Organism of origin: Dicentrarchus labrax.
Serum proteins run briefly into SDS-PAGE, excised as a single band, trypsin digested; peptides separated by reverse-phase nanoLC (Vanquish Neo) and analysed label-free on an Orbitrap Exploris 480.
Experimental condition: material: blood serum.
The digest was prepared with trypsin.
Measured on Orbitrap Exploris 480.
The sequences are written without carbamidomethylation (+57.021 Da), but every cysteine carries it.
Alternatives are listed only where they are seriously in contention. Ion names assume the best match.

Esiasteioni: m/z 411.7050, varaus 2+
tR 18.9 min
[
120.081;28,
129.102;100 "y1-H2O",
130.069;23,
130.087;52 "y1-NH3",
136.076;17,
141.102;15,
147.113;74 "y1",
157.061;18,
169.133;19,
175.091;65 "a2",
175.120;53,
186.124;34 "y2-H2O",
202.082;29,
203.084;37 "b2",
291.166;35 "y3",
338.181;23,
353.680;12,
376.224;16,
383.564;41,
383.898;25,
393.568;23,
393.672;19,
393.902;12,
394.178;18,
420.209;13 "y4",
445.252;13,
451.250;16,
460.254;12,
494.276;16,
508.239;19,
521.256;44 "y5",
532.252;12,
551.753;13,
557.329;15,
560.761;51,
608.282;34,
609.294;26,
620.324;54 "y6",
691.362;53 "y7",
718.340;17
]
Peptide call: MAVTESGK 0.99
Mods: none
Calculated monoisotopic mass: 821.3953 Da
Precursor mass error: +0.2 ppm
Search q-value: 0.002
Organism: Dicentrarchus labrax
Specificity: one end was not made by the enzyme
Residues the ladder does not order: S6-G7